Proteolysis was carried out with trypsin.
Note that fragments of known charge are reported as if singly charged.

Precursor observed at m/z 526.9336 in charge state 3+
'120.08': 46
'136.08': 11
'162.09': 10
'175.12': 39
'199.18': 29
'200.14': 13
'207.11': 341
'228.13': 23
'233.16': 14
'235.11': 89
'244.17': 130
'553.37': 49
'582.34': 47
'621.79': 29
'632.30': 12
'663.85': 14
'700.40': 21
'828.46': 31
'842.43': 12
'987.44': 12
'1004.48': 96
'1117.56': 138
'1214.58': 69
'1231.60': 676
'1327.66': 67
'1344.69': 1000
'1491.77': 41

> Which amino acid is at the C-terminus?
The residue is arginine (R).

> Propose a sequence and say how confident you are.
1) SFINLSREEAQER, 95%
2) SFLNLSREEAQER, 5%
Leucine and isoleucine cannot be told apart here.

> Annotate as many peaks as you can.
120.08 (immonium F); 175.12 (y1); 200.14 (int IN-CO); 207.11 (a2); 228.13 (int IN); 235.11 (b2); 632.30 (y5); 663.85 (y11-H2O^2+); 987.44 (y8-NH3); 1004.48 (y8); 1117.56 (y9); 1214.58 (y10-NH3); 1231.60 (y10); 1327.66 (y11-NH3); 1344.69 (y11); 1491.77 (y12)

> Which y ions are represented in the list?
y1, y5, y8, y9, y10, y11 and y12.

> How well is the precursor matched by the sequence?
The theoretical value, m/z 526.9339, yields a relative error of -0.5 ppm.

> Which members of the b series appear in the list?
b2.

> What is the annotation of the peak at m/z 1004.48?
It is y8 at m/z 1004.48: the last 8 residues (SREEAQER), charge 1+.